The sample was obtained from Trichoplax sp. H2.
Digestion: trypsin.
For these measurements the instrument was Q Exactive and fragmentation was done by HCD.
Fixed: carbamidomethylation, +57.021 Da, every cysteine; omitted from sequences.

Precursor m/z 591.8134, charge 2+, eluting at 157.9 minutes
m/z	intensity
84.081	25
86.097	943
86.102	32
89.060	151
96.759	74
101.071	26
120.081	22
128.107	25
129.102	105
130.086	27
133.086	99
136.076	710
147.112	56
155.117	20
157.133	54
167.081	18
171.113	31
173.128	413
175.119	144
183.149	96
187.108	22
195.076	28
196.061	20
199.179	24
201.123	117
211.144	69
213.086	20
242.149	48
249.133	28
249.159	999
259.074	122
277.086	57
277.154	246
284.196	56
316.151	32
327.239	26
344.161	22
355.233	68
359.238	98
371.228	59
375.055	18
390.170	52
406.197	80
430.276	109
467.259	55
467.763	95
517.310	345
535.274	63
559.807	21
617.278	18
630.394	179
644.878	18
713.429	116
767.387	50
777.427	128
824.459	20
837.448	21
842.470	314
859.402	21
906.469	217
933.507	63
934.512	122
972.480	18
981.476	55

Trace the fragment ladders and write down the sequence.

Taking the precursor at m/z 591.8134 with its charge of 2+, we get a neutral mass of 1181.612 Da.

In the y series, reading runs from the C-terminus and begins at water plus a proton (19.018):
y1 175.119: +156.101 = R
y3 359.238: +184.119 = a gap that fits A + L/I (order open)
y4 430.276: +71.038 = A
y5 517.310: +87.034 = S
y6 630.394: +113.084 = L/I
y7 777.427: +147.033 = M(+15.99)
y8 906.469: +129.042 = E
Delta mass, final y ion to intact peptide (MH+): 276.15 = a gap that fits L/I + Y (order open)

Here is the b series, read from the N-terminus and starting from a proton (1.007):
b2 277.154: +276.147 = a gap that fits L/I + Y (order open)
b3 406.197: +129.043 = E

Putting the steps together: <276.147>EM[Oxidation]LSA<184.119>R. This is not a full sequence. L is written for L/I.

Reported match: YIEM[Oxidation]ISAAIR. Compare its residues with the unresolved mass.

276.147 = YI (calculated 276.147)
184.119 = AI (calculated 184.121)
Its calculated mass is 1181.611 Da, and the precursor gives 1181.612.

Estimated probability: 0.99
What each peak is:
mz,ion
86.097,Imm-L/I
136.076,Imm-Y
173.128,internal IS-28
175.119,y1
201.123,internal IS
249.159,a2
259.074,internal EM[Oxidation]-18
277.086,internal EM[Oxidation]
277.154,b2
359.238,y3
390.170,internal IEM[Oxidation]
406.197,b3
430.276,y4
517.310,y5
630.394,y6
713.429,y7-64
777.427,y7
842.470,y8-64
906.469,y8